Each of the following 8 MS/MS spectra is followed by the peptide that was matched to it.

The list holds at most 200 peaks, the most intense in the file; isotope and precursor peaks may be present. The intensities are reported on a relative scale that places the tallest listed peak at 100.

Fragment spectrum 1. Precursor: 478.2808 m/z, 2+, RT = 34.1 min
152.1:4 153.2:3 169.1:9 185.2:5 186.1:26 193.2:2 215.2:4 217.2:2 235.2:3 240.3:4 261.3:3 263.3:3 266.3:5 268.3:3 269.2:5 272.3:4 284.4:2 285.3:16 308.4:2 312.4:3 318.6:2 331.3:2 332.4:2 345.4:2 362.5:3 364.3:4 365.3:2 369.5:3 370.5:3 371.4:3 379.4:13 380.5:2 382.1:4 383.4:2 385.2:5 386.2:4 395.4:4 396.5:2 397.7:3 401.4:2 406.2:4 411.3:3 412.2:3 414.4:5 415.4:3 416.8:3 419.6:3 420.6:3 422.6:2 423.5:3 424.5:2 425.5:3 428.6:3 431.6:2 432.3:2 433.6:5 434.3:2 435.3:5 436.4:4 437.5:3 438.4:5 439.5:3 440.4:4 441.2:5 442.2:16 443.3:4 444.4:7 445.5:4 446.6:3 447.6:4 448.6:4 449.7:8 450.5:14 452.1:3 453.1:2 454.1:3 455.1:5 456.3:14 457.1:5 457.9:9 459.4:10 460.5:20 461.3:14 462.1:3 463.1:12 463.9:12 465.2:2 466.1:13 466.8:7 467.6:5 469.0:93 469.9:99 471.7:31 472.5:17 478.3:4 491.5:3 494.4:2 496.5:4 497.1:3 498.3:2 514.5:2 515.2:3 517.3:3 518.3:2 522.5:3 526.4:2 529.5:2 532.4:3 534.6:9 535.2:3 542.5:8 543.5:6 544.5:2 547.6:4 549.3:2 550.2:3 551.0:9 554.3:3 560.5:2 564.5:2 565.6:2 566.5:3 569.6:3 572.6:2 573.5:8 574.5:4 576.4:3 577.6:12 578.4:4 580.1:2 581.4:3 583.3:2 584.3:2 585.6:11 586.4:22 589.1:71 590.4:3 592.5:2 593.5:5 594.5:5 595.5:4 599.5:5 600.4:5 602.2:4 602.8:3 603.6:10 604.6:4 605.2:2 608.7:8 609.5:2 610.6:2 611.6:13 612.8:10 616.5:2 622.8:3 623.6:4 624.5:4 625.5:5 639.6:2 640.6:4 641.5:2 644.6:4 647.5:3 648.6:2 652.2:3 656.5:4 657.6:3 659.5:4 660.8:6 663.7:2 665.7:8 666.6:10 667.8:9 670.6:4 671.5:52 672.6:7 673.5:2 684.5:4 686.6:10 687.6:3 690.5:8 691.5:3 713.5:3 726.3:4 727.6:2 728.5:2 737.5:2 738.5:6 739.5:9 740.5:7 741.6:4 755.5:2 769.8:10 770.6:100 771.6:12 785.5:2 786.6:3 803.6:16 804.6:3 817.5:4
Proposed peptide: GQVEYLLK[+6.0201]
How sure: almost certain, 99%
Modified residues: a heavy SILAC label on K8
Calculated mass: 954.5482 Da
Mass error: -1.2 ppm
Matched intensity: 27%
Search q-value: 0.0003
From protein: Chromobox protein homolog 5 (CBX5, P45973)
Location: 33-40
Peak annotations: 266.3 is y2; 379.4 is y3; 542.5 is y4; 671.5 is y5; 770.6 is y6; 186.1 is b2; 285.3 is b3; 690.5 is b6; 803.6 is b7; 169.1 is b2-NH3; 268.3 is b3-NH3; 469.0 is prec-H2O++; 380.5 is y3 M+1; 672.6 is y5 M+1; 691.5 is b6 M+1; 771.6 is y6 M+1; 804.6 is b7 M+1

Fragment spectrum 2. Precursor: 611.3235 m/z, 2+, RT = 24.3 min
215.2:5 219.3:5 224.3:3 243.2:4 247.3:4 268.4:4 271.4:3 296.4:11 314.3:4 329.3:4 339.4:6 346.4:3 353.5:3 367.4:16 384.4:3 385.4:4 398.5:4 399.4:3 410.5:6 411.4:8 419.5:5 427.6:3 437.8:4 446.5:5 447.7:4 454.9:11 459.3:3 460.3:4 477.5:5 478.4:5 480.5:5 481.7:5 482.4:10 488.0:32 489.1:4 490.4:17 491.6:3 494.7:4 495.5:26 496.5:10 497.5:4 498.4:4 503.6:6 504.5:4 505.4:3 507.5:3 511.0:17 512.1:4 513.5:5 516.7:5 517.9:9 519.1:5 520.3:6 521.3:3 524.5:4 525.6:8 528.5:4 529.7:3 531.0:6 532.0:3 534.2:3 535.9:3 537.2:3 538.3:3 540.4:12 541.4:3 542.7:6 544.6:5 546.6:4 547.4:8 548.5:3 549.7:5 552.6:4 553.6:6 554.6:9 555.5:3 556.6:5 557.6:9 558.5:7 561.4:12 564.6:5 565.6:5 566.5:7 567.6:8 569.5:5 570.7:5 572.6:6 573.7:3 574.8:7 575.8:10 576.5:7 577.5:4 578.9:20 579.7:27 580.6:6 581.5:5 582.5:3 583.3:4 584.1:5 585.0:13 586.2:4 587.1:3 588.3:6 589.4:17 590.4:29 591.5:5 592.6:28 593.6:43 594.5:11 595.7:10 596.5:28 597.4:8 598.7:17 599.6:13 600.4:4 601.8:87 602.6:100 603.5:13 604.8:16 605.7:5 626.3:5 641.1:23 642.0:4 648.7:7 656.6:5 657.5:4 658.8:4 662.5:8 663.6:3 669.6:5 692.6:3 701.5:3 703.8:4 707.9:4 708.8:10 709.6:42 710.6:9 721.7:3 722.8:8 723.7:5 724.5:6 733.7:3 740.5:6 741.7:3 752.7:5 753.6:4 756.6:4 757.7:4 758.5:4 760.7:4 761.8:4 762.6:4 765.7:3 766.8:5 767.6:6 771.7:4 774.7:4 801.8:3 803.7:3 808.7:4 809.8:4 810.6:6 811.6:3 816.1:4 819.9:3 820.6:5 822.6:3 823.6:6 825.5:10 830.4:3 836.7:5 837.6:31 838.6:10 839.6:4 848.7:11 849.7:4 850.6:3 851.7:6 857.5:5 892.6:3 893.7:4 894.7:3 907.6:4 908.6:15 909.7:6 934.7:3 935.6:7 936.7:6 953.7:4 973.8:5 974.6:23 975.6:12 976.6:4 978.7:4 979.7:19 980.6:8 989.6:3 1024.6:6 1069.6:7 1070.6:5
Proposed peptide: ELAAQLNEEAK[+6.0201]
How sure: almost certain, 99%
Modified residues: a heavy SILAC label on K11
Calculated mass: 1220.6344 Da
Mass error: -1.6 ppm
Matched intensity: 23%
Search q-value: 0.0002
From protein: FACT complex subunit SPT16 (SUPT16H, Q9Y5B9)
Location: 480-490
Peak annotations: 224.3 is y2; 482.4 is y4; 596.5 is y5; 709.6 is y6; 837.6 is y7; 908.6 is y8; 454.9 is y8++; 979.7 is y9; 490.4 is y9++; 243.2 is b2; 314.3 is b3; 385.4 is b4; 513.5 is b5; 740.5 is b7; 1069.6 is b10; 296.4 is b3-H2O; 367.4 is b4-H2O; 215.2 is a2; 602.6 is prec-H2O++; 597.4 is y5 M+1; 710.6 is y6 M+1; 838.6 is y7 M+1; 909.7 is y8 M+1; 1070.6 is b10 M+1

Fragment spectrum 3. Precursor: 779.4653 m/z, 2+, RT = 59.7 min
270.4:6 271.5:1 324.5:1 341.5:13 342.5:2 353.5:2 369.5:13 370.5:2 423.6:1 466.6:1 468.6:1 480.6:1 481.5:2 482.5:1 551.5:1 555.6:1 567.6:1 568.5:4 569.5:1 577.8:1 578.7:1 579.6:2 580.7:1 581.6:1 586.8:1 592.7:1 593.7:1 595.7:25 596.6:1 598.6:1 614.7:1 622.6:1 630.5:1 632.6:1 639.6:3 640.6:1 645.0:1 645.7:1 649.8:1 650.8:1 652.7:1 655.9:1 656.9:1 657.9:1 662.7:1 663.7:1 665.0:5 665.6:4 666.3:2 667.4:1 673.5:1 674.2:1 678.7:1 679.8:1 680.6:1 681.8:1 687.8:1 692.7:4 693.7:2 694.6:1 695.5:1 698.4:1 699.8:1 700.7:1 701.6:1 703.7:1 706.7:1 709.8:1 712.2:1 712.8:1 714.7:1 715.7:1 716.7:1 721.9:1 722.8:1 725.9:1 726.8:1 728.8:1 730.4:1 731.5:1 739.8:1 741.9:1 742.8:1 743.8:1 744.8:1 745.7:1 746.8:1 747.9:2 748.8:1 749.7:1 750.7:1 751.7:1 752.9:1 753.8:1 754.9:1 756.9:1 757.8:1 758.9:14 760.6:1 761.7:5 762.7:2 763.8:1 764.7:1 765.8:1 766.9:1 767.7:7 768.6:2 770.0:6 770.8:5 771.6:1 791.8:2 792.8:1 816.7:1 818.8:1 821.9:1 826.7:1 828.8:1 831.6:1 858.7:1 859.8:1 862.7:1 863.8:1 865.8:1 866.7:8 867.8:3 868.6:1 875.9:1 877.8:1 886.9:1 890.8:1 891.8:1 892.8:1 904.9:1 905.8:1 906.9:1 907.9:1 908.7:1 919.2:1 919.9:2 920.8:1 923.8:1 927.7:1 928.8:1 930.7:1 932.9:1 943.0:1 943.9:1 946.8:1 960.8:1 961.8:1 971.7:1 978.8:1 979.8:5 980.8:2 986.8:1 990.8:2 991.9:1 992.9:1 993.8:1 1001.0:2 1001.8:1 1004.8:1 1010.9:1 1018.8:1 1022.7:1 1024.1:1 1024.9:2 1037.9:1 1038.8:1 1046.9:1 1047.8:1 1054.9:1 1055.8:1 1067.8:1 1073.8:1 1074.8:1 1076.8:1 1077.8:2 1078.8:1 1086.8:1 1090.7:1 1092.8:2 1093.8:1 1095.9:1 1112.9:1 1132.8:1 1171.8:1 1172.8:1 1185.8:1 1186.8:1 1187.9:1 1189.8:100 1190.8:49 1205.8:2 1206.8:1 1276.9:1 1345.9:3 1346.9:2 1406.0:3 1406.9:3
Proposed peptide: VLGVPIIVQASQAEK[+6.0201]
How sure: almost certain, 99%
Modified residues: a heavy SILAC label on K15
Calculated mass: 1556.9233 Da
Mass error: -4.7 ppm
Matched intensity: 59%
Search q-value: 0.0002
From protein: RNA-binding protein 39 (RBM39, Q14498)
Location: 218-232
Peak annotations: 568.5 is y5; 639.6 is y6; 767.7 is y7; 866.7 is y8; 979.8 is y9; 1189.8 is y11; 595.7 is y11++; 1345.9 is y13; 270.4 is b3; 369.5 is b4; 692.7 is b7; 990.8 is b10; 1406.0 is b14; 341.5 is a4; 370.5 is b4 M+1; 569.5 is y5 M+1; 640.6 is y6 M+1; 693.7 is b7 M+1; 768.6 is y7 M+1; 867.8 is y8 M+1; 980.8 is y9 M+1; 991.9 is b10 M+1; 1190.8 is y11 M+1; 1346.9 is y13 M+1; 1406.9 is b14 M+1

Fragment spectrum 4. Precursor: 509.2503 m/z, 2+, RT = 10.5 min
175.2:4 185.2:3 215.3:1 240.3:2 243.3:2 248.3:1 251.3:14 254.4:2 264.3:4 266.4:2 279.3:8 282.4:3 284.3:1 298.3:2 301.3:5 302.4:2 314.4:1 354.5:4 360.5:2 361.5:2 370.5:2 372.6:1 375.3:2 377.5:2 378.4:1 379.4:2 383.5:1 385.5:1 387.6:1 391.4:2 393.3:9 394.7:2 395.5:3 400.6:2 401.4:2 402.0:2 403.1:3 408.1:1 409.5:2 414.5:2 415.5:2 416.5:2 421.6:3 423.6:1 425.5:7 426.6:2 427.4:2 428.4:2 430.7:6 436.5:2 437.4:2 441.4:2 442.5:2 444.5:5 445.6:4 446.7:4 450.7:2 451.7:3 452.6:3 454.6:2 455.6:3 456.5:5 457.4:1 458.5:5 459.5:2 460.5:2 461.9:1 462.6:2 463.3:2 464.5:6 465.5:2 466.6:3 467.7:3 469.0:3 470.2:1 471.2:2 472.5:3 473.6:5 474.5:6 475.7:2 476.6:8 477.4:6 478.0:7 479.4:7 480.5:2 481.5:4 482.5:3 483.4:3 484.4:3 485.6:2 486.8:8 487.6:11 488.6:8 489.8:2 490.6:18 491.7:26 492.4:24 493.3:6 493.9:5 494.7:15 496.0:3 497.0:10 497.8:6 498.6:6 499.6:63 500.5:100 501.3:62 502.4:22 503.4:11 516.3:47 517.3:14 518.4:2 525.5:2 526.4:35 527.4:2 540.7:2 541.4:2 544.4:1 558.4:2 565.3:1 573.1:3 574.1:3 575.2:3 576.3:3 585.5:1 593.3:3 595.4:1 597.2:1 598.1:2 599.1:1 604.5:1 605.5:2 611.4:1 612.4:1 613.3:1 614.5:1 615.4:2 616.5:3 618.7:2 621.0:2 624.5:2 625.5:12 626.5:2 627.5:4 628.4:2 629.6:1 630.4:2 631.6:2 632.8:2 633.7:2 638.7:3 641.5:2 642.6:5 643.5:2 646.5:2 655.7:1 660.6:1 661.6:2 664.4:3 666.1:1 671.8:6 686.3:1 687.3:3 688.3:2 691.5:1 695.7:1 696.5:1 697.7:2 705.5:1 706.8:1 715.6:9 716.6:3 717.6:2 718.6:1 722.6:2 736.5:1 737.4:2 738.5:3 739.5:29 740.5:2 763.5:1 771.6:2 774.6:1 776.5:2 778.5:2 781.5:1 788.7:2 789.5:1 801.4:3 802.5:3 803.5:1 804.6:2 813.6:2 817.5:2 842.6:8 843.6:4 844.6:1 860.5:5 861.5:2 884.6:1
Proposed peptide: DYNVTANSK[+6.0201]
How sure: almost certain, 98%
Modified residues: a heavy SILAC label on K9
Calculated mass: 1016.4870 Da
Mass error: -1.0 ppm
Matched intensity: 23%
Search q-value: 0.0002
From protein: L-lactate dehydrogenase A chain (LDHA, P00338)
Location: 82-90
Peak annotations: 425.5 is y4; 526.4 is y5; 625.5 is y6; 739.5 is y7; 279.3 is b2; 393.3 is b3; 593.3 is b5; 664.4 is b6; 251.3 is a2; 500.5 is prec-H2O++; 426.6 is y4 M+1; 527.4 is y5 M+1; 626.5 is y6 M+1; 740.5 is y7 M+1

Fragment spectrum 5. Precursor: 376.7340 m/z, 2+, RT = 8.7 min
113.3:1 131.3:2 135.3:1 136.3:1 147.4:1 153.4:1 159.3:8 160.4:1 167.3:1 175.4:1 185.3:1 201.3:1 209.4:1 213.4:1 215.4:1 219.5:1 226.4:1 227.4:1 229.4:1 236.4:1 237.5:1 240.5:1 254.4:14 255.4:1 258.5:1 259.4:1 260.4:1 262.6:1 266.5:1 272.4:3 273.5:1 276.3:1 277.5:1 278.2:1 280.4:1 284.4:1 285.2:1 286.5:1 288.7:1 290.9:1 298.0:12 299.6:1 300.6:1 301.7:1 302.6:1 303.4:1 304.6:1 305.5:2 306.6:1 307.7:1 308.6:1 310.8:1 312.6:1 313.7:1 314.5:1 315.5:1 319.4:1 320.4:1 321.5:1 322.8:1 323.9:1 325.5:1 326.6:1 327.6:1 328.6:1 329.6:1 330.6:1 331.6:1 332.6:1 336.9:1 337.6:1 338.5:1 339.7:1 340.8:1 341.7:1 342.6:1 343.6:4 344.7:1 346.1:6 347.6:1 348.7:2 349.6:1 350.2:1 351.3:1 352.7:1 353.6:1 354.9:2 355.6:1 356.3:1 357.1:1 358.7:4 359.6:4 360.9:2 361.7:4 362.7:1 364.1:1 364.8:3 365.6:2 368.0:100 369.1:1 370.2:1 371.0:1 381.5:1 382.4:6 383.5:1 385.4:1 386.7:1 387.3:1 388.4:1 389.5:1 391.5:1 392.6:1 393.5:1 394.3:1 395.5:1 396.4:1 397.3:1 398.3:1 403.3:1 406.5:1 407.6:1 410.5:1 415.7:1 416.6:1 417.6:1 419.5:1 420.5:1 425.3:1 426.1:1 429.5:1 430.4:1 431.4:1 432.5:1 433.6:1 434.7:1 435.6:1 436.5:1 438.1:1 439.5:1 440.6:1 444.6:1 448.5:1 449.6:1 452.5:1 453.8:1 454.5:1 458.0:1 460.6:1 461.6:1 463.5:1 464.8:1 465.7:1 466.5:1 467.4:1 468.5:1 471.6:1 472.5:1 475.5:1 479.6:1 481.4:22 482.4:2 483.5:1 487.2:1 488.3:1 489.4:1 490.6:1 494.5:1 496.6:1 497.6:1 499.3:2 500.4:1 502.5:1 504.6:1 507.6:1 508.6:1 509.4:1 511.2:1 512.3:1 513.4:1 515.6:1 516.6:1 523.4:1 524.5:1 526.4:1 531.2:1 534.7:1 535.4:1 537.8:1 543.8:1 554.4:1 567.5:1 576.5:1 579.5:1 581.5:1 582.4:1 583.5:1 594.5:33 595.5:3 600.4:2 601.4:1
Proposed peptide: GTLVQTK[+6.0201]
How sure: almost certain, 99%
Modified residues: a heavy SILAC label on K7
Calculated mass: 751.4535 Da
Mass error: -0.1 ppm
Matched intensity: 67%
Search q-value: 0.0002
Peak annotations: 254.4 is y2; 382.4 is y3; 481.4 is y4; 594.5 is y5; 298.0 is y5++; 159.3 is b2; 272.4 is b3; 499.3 is b5; 131.3 is a2; 368.0 is prec-H2O++; 383.5 is y3 M+1; 482.4 is y4 M+1; 500.4 is b5 M+1; 595.5 is y5 M+1

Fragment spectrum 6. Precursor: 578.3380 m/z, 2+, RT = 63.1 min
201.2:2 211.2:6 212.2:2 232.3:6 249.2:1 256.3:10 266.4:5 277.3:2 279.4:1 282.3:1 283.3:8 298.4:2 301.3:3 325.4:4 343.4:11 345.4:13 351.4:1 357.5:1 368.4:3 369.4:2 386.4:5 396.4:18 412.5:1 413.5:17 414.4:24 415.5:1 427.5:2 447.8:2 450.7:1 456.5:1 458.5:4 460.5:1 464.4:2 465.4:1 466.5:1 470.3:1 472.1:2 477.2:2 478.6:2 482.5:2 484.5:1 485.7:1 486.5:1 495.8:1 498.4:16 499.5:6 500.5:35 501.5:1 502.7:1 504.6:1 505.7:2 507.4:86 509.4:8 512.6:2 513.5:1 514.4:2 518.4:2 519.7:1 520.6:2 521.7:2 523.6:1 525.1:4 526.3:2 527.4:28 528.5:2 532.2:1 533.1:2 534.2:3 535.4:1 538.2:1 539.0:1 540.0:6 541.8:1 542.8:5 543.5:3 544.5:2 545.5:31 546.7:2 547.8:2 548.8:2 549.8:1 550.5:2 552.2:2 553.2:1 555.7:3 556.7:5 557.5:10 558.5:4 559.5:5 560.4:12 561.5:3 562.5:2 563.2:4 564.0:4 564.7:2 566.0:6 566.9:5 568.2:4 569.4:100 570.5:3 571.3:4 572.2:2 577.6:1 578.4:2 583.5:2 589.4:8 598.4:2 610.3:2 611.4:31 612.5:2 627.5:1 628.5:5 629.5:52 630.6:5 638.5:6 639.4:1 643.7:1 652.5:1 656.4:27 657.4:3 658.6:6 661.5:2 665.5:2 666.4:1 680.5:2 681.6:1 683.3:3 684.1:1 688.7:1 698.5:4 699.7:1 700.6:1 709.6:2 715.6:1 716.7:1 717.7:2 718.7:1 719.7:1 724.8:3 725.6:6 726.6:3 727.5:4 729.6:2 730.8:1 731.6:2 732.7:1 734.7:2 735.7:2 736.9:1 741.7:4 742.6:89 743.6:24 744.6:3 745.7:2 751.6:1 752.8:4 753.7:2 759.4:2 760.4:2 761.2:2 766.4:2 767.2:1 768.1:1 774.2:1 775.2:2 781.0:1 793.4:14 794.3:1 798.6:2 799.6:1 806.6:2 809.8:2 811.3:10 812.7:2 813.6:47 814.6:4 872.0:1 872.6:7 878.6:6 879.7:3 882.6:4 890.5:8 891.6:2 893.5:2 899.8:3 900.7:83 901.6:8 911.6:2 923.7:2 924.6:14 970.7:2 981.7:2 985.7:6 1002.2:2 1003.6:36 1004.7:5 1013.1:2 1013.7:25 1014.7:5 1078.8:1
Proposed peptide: AALSALESFLK[+6.0201]
How sure: almost certain, 99%
Modified residues: a heavy SILAC label on K11
Calculated mass: 1154.6643 Da
Mass error: -2.4 ppm
Matched intensity: 62%
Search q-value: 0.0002
From protein: DNA-dependent protein kinase catalytic subunit (PRKDC, P78527)
Location: 311-321
Peak annotations: 266.4 is y2; 413.5 is y3; 500.5 is y4; 629.5 is y5; 742.6 is y6; 813.6 is y7; 900.7 is y8; 1013.7 is y9; 507.4 is y9++; 256.3 is b3; 343.4 is b4; 414.4 is b5; 527.4 is b6; 656.4 is b7; 743.6 is b8; 890.5 is b9; 1003.6 is b10; 498.4 is y9-H2O++; 325.4 is b4-H2O; 509.4 is b6-H2O; 638.5 is b7-H2O; 872.6 is b9-H2O; 985.7 is b10-H2O; 628.5 is a7; 396.4 is b5-H2O or y3-NH3; 569.4 is prec-H2O++; 415.5 is b5 M+1; 501.5 is y4 M+1; 528.5 is b6 M+1; 630.6 is y5 M+1; 639.4 is b7-H2O M+1; 657.4 is b7 M+1; 744.6 is b8 M+1; 814.6 is y7 M+1; 891.6 is b9 M+1; 901.6 is y8 M+1; 1004.7 is b10 M+1; 1014.7 is y9 M+1

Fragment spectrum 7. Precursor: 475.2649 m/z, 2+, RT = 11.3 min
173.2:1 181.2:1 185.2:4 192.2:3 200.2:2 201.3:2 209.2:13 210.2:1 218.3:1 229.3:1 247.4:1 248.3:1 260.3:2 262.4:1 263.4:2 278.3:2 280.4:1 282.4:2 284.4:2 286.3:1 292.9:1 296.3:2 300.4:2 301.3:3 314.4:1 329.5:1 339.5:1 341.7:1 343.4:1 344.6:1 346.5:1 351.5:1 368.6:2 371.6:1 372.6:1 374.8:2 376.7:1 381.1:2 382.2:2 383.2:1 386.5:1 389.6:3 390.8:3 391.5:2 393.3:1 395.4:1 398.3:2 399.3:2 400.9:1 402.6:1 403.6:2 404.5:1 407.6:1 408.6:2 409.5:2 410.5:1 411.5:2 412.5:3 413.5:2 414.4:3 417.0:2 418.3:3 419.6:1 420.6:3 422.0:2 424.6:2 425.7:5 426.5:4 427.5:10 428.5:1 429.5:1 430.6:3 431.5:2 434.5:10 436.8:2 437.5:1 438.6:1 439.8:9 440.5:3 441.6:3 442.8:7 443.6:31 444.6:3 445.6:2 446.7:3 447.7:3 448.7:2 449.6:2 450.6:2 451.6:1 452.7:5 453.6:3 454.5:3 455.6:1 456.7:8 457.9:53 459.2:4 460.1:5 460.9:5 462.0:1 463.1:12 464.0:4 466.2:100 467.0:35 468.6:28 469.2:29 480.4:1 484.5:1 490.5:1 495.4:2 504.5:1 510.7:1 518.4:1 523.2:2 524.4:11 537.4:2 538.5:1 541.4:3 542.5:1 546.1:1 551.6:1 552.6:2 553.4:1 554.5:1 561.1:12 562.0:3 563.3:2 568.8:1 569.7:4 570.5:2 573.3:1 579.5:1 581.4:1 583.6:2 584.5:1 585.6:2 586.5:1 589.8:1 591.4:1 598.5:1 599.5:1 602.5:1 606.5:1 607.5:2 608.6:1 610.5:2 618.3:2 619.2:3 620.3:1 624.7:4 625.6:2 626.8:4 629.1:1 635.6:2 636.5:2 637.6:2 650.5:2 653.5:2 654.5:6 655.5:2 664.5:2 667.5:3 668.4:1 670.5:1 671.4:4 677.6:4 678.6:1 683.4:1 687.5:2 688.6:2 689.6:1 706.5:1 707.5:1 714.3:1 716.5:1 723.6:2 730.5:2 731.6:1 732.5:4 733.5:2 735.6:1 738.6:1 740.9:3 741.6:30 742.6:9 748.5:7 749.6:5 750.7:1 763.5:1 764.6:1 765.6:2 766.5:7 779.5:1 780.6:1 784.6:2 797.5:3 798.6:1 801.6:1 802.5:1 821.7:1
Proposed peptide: AHSIQIM[+15.9949]K[+6.0201]
How sure: almost certain, 99%
Modified residues: oxidation on M7 and a heavy SILAC label on K8
Calculated mass: 948.5158 Da
Mass error: -0.6 ppm
Matched intensity: 25%
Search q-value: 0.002
From protein: Large ribosomal subunit protein eL20 (RPL18A, Q02543)
Location: 121-128
Peak annotations: 541.4 is y4; 654.5 is y5; 741.6 is y6; 439.8 is y7++; 209.2 is b2; 296.3 is b3; 797.5 is b7; 524.4 is y4-NH3; 278.3 is b3-H2O; 466.2 is prec-H2O++; 655.5 is y5 M+1; 742.6 is y6 M+1; 798.6 is b7 M+1

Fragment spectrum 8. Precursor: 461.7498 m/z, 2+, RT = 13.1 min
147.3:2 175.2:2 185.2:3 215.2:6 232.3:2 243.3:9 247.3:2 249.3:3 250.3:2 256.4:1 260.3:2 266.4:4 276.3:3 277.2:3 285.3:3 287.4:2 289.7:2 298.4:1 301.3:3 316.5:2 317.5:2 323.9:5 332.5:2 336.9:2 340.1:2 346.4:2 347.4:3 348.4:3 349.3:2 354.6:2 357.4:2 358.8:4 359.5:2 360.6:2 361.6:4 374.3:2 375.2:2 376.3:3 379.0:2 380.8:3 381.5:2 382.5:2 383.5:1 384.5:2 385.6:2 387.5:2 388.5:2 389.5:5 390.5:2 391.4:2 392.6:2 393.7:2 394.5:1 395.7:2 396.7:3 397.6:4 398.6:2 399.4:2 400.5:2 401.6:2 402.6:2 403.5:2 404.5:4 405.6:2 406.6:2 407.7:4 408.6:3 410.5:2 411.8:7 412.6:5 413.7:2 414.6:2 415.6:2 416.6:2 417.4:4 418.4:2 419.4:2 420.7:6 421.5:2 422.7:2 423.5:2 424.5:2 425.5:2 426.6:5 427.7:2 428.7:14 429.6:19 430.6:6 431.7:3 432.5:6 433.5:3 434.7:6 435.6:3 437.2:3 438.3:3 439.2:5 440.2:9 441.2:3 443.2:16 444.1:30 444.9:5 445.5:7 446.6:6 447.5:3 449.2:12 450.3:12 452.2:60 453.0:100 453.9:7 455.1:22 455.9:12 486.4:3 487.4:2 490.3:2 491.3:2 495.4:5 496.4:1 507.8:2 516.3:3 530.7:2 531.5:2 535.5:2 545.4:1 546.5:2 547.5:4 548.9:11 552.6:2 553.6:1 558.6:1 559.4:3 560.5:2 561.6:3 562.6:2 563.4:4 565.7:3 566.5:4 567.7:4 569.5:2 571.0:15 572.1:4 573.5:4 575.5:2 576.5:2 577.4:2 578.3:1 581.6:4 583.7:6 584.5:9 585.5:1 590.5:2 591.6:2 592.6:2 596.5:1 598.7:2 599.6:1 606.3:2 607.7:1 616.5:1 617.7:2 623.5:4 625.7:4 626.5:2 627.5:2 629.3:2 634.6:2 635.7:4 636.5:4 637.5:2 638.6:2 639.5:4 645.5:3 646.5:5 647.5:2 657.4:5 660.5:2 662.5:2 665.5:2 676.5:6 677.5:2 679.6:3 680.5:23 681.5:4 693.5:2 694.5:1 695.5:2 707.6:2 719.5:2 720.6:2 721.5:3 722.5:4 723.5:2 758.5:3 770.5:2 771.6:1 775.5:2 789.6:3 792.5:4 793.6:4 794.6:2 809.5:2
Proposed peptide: LENAGGDLK[+6.0201]
How sure: almost certain, 99%
Modified residues: a heavy SILAC label on K9
Calculated mass: 921.4863 Da
Mass error: -1.3 ppm
Matched intensity: 18%
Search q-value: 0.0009
From protein: GMP synthase [glutamine-hydrolyzing] (GMPS, P49915)
Location: 10-18
Peak annotations: 266.4 is y2; 495.4 is y5; 566.5 is y6; 680.5 is y7; 809.5 is y8; 243.3 is b2; 657.4 is b7; 770.5 is b8; 453.0 is prec-H2O++; 496.4 is y5 M+1; 681.5 is y7 M+1

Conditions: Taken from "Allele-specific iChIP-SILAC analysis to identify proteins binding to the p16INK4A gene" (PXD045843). The specimen is from Homo sapiens. SILAC heavy/light cells mixed, anti-FLAG iChIP, short SDS-PAGE cut into 6 gel pieces, in-gel trypsin digestion; nano-LC C18 reversed phase on LTQ Orbitrap Velos. Conditions of this sample: strain: HCT116; material: cells; treatment: anti-FLAG immunoprecipitation (iChIP of p16INK4A locus). Enzyme: trypsin. Fragmentation: CID; instrument: LTQ Orbitrap Velos. Low-resolution MS/MS; allow 0.5 m/z on fragment masses.